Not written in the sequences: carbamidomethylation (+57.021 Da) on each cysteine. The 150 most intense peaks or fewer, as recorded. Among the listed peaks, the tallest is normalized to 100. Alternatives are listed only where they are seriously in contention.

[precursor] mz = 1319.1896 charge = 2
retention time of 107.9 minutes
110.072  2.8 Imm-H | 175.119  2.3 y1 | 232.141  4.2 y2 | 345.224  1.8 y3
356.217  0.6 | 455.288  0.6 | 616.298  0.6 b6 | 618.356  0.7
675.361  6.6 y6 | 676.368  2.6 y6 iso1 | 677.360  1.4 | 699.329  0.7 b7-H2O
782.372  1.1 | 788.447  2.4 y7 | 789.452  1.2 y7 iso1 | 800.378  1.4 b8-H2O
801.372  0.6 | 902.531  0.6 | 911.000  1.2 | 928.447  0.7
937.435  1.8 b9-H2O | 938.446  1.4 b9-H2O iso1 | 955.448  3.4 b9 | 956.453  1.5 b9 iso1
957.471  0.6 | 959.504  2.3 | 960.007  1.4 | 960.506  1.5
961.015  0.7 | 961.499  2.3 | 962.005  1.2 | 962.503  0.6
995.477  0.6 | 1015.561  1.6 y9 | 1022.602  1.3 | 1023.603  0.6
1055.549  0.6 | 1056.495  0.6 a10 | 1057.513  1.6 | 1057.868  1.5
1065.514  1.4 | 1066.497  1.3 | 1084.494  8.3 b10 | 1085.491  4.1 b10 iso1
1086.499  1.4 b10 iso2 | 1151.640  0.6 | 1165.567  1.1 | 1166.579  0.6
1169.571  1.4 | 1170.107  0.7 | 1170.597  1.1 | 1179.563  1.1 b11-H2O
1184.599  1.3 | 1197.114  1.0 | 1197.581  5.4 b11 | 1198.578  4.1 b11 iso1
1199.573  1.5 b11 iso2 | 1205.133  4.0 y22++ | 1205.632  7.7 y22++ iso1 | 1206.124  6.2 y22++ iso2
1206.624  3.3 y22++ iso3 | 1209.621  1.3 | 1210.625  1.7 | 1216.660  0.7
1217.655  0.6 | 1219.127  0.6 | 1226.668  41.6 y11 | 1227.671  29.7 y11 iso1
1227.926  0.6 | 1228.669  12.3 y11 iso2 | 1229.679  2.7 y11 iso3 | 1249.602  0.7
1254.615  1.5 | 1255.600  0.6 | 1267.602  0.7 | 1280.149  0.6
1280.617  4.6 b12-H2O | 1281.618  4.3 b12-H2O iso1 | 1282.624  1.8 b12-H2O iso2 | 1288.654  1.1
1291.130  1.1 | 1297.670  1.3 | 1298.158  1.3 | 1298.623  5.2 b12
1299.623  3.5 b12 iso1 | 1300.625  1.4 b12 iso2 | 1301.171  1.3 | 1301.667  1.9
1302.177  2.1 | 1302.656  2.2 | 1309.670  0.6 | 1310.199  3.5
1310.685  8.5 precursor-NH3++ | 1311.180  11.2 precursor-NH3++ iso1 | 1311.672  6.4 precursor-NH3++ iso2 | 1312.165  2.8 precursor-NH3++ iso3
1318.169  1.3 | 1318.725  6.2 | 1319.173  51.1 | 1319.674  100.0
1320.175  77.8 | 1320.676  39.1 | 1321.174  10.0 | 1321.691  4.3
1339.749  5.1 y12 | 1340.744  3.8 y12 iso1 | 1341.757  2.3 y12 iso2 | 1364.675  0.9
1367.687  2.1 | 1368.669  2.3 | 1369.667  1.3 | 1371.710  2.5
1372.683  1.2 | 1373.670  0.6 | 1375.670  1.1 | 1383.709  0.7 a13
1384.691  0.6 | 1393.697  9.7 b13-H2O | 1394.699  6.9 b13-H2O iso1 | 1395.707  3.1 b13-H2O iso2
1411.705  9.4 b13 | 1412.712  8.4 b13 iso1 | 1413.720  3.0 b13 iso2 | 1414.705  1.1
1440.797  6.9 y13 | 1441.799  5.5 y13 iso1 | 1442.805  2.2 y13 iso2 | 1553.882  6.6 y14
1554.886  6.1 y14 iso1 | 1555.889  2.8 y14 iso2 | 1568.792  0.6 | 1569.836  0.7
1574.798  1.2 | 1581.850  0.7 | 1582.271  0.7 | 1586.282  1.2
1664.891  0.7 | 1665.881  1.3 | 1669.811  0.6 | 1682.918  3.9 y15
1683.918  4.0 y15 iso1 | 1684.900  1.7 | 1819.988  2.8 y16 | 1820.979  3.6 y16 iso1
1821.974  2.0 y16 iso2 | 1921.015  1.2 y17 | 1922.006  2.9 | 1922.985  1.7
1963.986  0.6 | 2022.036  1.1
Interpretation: LDASTQTTHELTIPNNLIGCIIGR
How sure: 99%
Calculated mass: 2636.3592 Da
Precursor mass error: +2.1 ppm
Matched intensity: 46%
Backbone bonds with an ion: 15 of 23
From protein: Poly(rC)-binding protein 1 (PCBP1, Q15365)
Protein positions: 274-297
Species: Homo sapiens
Measured neutral mass: 2636.365 Da

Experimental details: Sample source (organism): Homo sapiens. Experimental condition: material: cultured cells; method: SILAC triplex (light, medium, heavy), Q Exactive HCD DDA; mixed cell types: embryonic stem cells, embryonic stem cell-derived MSC, bone marrow-derived MSC; extract: cytosolic protein fraction; fraction: 4. Ion dissociation was performed by HCD.